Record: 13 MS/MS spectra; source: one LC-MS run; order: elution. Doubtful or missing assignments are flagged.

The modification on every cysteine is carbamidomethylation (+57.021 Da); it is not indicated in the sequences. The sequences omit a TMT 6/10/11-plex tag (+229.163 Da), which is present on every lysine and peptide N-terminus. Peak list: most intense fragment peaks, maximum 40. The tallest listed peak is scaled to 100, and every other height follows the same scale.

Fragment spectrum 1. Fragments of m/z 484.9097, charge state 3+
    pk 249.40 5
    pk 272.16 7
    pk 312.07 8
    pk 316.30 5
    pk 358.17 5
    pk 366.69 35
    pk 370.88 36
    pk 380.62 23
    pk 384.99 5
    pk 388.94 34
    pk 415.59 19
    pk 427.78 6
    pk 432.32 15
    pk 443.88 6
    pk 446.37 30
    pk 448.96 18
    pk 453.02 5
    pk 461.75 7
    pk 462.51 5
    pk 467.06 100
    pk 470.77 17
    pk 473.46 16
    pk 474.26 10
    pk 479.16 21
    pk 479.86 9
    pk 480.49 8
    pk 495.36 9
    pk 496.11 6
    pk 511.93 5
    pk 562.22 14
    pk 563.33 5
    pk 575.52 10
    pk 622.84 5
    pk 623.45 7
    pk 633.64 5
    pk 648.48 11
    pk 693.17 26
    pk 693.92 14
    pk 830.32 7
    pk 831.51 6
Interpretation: none found

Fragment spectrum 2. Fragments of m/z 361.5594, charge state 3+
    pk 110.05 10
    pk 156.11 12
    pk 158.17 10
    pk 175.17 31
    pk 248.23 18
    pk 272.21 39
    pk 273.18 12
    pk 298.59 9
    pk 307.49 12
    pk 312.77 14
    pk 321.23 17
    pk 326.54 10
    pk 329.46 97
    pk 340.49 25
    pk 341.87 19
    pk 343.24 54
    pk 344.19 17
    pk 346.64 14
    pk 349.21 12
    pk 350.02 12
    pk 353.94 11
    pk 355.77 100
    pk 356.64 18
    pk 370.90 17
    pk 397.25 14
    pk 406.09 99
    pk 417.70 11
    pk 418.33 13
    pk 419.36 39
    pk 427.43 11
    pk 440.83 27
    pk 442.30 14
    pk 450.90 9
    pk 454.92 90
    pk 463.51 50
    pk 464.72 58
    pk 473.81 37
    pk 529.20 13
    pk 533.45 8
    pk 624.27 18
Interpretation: RAPSVPAR
Certainty: probable
Assignments: 158.17 -> y1-17; 175.17 -> y1; 321.23 -> b4^2+; 343.24 -> y3; 349.21 -> y7^2+; 355.77 -> p-18^3+; 370.90 -> b5^2+; 419.36 -> b6^2+; 442.30 -> y4; 454.92 -> b7^2+; 529.20 -> y5

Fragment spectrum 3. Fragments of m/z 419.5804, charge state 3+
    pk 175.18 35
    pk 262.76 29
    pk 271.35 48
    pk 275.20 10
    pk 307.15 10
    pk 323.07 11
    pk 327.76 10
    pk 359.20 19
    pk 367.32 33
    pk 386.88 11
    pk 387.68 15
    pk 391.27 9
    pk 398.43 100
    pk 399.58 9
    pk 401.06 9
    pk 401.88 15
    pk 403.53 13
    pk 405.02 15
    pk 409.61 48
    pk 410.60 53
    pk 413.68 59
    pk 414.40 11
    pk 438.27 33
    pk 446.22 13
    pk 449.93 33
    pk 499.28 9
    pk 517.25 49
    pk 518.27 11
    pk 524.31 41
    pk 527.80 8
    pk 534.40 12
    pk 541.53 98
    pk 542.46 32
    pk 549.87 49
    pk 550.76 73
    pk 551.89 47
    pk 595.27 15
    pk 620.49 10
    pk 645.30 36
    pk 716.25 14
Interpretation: ESAQAPIRR
Certainty: probable
Assignments: 175.18 -> y1; 271.35 -> y4^2+ or y7^3+; 307.15 -> y5^2+; 323.07 -> b4^2+; 359.20 -> b1; 398.43 -> b6-18^2+; 413.68 -> p-18^3+; 446.22 -> b2; 449.93 -> y8^2+; 499.28 -> b3-18; 517.25 -> b3; 518.27 -> b3 iso1; 541.53 -> y4 or b8^2+; 645.30 -> b4; 716.25 -> b5

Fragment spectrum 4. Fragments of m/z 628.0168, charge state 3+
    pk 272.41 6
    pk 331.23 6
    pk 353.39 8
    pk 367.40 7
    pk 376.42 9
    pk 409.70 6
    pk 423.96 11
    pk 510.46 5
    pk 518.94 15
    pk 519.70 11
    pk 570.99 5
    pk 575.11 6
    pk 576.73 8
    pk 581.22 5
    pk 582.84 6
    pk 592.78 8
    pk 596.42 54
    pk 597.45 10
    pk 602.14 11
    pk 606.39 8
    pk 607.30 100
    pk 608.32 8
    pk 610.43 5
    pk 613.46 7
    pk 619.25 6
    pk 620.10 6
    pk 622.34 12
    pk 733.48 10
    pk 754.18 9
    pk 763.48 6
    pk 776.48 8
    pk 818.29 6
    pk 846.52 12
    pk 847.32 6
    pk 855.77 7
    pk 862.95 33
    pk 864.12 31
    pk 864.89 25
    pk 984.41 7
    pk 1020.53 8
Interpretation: THQHIPYREDK
Certainty: likely
Assignments: 331.23 -> b1; 367.40 -> b4^2+; 376.42 -> y1; 423.96 -> b5^2+; 518.94 -> y6^2+; 596.42 -> b3; 597.45 -> b3 iso1; 622.34 -> p-18^3+; 733.48 -> b4; 754.18 -> b10^2+; 776.48 -> y4; 846.52 -> b5; 847.32 -> b5 iso1

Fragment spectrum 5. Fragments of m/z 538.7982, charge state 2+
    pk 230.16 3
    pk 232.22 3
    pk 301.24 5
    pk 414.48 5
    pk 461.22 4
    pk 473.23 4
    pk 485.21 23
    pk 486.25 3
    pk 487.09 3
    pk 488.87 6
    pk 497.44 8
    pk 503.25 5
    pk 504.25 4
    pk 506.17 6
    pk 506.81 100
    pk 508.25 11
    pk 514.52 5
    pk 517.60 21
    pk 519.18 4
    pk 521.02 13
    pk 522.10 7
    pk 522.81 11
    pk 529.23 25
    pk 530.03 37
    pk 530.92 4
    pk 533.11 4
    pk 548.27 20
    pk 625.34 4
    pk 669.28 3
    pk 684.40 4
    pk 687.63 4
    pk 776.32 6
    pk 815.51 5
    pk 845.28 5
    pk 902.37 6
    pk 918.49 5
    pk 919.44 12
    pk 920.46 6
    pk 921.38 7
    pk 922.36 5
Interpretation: ALDSAQSR
Certainty: probable
Assignments: 301.24 -> b1; 461.22 -> y4; 529.23 -> b3; 530.03 -> p-18^2+; 548.27 -> y5; 669.28 -> b5-18; 776.32 -> y7; 815.51 -> b6; 902.37 -> b7

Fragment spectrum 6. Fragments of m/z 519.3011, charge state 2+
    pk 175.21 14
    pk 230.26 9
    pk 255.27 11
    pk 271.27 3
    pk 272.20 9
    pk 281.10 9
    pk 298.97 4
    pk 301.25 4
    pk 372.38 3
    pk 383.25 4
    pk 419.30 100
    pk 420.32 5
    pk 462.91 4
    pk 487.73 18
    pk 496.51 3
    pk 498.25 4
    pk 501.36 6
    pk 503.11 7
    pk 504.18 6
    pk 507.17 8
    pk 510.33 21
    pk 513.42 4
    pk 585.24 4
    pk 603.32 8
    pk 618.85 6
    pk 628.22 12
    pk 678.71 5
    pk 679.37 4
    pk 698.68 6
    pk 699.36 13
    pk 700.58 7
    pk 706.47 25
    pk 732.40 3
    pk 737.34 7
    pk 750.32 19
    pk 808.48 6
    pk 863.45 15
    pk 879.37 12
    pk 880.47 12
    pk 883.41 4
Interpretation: AASGSFLR
Certainty: likely
Assignments: 175.21 -> y1; 281.10 -> y5-18^2+; 301.25 -> b1; 498.25 -> b4-18; 510.33 -> p-18^2+; 585.24 -> b5-18; 603.32 -> b5; 732.40 -> b6-18; 737.34 -> y7; 750.32 -> b6; 863.45 -> b7

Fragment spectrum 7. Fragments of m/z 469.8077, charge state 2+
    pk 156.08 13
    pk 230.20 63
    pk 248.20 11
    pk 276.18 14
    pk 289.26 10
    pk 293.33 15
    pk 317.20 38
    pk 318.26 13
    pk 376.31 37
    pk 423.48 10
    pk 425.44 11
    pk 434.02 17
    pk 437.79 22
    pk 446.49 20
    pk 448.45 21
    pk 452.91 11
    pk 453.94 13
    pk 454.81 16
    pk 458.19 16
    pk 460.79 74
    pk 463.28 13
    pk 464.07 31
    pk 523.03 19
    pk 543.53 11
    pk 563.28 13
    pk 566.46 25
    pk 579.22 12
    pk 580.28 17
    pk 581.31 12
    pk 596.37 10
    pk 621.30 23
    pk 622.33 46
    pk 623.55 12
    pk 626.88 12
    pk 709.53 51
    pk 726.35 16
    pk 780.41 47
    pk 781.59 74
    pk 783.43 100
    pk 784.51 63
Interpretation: no confident match

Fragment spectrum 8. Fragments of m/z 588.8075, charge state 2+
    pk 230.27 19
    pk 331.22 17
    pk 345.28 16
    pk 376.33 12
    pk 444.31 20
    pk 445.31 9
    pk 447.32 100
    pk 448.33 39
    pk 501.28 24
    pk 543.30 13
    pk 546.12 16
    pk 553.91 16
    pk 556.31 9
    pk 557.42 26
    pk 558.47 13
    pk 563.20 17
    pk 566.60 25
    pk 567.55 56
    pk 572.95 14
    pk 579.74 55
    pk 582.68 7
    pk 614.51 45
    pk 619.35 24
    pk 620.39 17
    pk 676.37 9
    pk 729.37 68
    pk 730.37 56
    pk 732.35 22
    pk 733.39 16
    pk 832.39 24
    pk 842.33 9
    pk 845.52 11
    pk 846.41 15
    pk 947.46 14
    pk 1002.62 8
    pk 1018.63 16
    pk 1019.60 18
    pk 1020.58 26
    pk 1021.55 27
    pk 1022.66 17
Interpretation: DGVLPMCR
Certainty: likely
Assignments: 345.28 -> b1; 501.28 -> b3; 546.12 -> y4-17; 563.20 -> y4; 579.74 -> p-18^2+; 614.51 -> b4; 676.37 -> y5; 832.39 -> y7; 842.33 -> b6; 1002.62 -> b7

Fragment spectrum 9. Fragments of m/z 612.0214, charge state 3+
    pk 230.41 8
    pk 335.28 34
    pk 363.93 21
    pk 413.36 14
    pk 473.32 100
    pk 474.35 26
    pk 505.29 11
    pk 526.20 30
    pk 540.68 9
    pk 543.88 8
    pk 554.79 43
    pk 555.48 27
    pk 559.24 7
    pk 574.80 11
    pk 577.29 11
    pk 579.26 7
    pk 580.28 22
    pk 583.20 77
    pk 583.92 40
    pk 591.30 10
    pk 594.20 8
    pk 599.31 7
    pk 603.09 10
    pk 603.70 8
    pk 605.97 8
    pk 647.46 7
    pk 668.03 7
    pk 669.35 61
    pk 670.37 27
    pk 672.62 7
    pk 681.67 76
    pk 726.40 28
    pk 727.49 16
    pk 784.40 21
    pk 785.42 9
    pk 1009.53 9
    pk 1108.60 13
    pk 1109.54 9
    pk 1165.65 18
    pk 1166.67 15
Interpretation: EGPPSSPQVGPVPK
Certainty: probable
Assignments: 335.28 -> y4^2+; 363.93 -> y5^2+; 413.36 -> y6^2+; 473.32 -> y2; 474.35 -> y2 iso1; 505.29 -> b8^2+; 526.20 -> y8^2+; 554.79 -> b9^2+; 574.80 -> b10-18^2+ or b10-17^2+; 583.20 -> b10^2+; 603.70 -> y10-18^2+; 605.97 -> p-18^3+; 669.35 -> y4; 670.37 -> y4 iso1; 672.62 -> b12-18^2+; 681.67 -> b12^2+; 726.40 -> y5; 727.49 -> y5 iso1; 784.40 -> b6; 785.42 -> b6 iso1; 1009.53 -> b8; 1108.60 -> b9; 1109.54 -> b9 iso1; 1165.65 -> b10; 1166.67 -> b10 iso1

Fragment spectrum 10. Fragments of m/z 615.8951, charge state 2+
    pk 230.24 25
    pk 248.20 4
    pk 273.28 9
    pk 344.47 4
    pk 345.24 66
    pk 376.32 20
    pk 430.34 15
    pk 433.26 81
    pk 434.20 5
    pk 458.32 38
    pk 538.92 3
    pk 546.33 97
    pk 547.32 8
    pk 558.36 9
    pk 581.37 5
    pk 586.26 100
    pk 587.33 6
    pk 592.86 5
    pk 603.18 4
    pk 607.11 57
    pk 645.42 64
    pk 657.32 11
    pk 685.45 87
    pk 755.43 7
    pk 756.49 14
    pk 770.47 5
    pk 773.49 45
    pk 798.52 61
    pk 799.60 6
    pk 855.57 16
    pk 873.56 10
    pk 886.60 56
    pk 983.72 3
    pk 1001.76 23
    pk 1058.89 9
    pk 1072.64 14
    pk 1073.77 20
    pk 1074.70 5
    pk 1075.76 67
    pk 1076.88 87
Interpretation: EVAGVLGK
Certainty: likely
Assignments: 376.32 -> y1; 430.34 -> a2; 433.26 -> y2; 434.20 -> y2 iso1; 458.32 -> b2; 546.33 -> y3; 547.32 -> y3 iso1; 558.36 -> a4; 586.26 -> b4; 587.33 -> b4 iso1; 607.11 -> p-18^2+; 645.42 -> y4; 657.32 -> a5; 685.45 -> b5; 755.43 -> y6-18; 756.49 -> y6-17; 770.47 -> a6; 773.49 -> y6; 798.52 -> b6; 799.60 -> b6 iso1; 855.57 -> b7

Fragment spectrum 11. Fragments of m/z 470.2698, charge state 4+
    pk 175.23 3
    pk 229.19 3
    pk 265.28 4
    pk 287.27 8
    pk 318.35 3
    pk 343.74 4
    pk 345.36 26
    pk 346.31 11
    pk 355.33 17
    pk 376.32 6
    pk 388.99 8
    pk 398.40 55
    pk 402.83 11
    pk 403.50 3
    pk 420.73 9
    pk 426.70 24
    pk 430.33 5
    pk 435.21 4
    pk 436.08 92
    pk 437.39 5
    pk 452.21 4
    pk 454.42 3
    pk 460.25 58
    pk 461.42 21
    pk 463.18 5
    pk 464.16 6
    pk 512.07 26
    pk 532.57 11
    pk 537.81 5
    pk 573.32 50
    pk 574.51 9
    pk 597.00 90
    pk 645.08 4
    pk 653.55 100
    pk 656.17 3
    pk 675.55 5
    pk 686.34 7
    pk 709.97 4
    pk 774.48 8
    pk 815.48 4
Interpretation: LRPAHMQELLDGLR
Certainty: probable
Assignments: 175.23 -> y1; 287.27 -> y5^2+; 343.74 -> y6^2+; 345.36 -> y3; 355.33 -> b7^3+; 398.40 -> b8^3+; 402.83 -> b5^2+; 436.08 -> b9^3+; 460.25 -> y4; 461.42 -> y4 iso1; 512.07 -> b11^3+; 532.57 -> b7^2+; 537.81 -> y9^2+; 573.32 -> y5; 574.51 -> y5 iso1; 597.00 -> b8^2+; 653.55 -> b9^2+; 686.34 -> y6; 709.97 -> b10^2+; 815.48 -> y7

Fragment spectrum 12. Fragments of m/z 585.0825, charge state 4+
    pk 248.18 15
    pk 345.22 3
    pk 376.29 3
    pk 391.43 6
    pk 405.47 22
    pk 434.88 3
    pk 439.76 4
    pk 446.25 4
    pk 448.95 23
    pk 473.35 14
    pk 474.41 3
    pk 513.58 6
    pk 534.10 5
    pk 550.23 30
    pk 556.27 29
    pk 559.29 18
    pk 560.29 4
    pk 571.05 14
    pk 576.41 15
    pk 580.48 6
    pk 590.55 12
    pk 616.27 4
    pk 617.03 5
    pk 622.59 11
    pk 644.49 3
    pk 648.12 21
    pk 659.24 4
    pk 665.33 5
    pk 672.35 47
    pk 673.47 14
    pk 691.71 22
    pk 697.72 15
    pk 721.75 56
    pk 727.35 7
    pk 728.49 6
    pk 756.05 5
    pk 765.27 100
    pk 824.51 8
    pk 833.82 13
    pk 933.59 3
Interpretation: not identified

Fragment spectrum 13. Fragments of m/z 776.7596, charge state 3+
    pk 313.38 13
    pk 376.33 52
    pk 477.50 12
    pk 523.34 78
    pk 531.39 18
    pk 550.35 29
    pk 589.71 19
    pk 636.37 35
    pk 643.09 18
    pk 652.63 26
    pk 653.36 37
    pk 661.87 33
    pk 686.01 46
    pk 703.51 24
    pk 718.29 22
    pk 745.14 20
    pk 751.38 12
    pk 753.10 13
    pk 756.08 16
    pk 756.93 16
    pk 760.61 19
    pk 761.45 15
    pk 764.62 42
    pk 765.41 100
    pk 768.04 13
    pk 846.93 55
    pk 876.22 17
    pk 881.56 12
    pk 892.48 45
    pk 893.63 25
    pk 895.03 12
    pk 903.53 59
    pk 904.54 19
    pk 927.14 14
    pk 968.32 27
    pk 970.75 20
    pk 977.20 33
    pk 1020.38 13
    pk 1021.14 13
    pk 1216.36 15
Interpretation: unknown

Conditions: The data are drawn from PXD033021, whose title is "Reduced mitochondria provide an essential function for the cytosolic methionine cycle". organism=Paratrimastix pyriformis. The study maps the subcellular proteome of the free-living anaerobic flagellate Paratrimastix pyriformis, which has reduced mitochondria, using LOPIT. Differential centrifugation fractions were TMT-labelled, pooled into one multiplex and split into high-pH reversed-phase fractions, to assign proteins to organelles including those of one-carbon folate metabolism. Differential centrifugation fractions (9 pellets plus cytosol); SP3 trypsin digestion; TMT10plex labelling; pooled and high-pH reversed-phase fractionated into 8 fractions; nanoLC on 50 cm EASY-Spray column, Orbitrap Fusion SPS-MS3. Sample conditions: material: cells; tmt channels: differential centrifugation subcellular fractions (LOPIT). The proteins were cleaved with trypsin. Instrument: Orbitrap Fusion, CID. Fragment tolerance: 0.5 m/z.